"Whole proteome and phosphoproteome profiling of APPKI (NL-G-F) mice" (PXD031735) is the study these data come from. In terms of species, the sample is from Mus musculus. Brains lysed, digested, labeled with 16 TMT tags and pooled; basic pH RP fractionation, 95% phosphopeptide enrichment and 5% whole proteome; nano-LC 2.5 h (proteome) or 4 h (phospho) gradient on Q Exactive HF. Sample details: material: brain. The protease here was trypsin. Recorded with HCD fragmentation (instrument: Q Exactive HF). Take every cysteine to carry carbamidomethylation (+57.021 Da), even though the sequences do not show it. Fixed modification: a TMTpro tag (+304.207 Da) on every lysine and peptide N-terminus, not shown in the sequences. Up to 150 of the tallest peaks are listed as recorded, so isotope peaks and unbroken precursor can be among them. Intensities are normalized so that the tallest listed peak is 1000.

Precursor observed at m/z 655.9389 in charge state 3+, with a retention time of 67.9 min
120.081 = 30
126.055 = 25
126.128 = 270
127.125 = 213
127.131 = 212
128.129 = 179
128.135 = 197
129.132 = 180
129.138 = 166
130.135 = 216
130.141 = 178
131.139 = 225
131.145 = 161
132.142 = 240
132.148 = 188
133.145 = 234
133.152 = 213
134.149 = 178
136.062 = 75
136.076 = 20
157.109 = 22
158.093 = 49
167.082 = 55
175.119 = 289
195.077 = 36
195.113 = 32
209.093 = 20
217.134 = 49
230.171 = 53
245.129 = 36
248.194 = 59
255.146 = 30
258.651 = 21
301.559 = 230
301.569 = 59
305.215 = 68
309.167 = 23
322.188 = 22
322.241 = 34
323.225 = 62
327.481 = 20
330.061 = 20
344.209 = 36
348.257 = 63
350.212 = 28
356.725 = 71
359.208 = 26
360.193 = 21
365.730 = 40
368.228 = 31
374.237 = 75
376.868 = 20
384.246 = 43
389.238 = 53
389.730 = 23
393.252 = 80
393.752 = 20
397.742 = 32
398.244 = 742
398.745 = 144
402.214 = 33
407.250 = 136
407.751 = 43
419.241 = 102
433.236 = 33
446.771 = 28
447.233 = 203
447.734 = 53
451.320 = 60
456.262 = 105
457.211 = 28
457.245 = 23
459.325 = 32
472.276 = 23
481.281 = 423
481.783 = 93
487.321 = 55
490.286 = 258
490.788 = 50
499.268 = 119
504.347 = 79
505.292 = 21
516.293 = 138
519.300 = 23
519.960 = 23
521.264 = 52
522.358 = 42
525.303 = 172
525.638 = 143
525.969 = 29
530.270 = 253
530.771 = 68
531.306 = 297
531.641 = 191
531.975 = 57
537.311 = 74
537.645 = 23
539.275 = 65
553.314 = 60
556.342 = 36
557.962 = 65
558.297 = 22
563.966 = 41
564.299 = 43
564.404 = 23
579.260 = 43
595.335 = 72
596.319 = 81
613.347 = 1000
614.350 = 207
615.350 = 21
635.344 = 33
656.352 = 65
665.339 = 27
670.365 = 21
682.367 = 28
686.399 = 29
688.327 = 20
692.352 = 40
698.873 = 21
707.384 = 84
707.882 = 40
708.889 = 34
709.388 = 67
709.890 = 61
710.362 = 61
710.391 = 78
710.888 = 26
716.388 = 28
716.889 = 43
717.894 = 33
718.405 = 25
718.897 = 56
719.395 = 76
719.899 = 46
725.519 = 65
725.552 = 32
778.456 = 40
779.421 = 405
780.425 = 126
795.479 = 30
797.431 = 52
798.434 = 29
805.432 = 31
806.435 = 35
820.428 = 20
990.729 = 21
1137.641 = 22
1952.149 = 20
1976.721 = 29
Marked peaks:
mz,ion
120.081,Imm-F
126.128,reporter
127.125,reporter
127.131,reporter
128.129,reporter
128.135,reporter
129.132,reporter
129.138,reporter
130.135,reporter
130.141,reporter
131.139,reporter
131.145,reporter
132.142,reporter
132.148,reporter
133.145,reporter
133.152,reporter
134.149,reporter
157.109,y1-18
158.093,y1-17
175.119,y1
258.651,y4^2
305.215,whole tag
322.188,y2
402.214,y3-17
419.241,y3
487.321,b2-98
499.268,y4-17
516.293,y4
596.319,y5-17
613.347,y5
614.350,y5 13C
615.350,y5 13C2
682.367,y6-98
779.421,y7-98
780.425,y7-98 13C
Sequence: S(+79.97)LS(+79.97)RT(+79.97)PS(+79.97)PPPFR
Probability: 98%
Modifications: phosphorylation on S1, phosphorylation on S3, phosphorylation on T5 and phosphorylation on S7
Elemental formula: C68[13C]7H125N19[15N]2O32P4
Theoretical neutral mass: 1964.7926 Da
Error: +1.2 ppm
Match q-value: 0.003
From protein: Arginine/serine-rich coiled-coil protein 2 (Rsrc2, A2RTL5)
Position in protein: 157-168
Organism: Mus musculus
Observed mass: 1964.795 Da
Order not fixed by the main ion series: S1-S7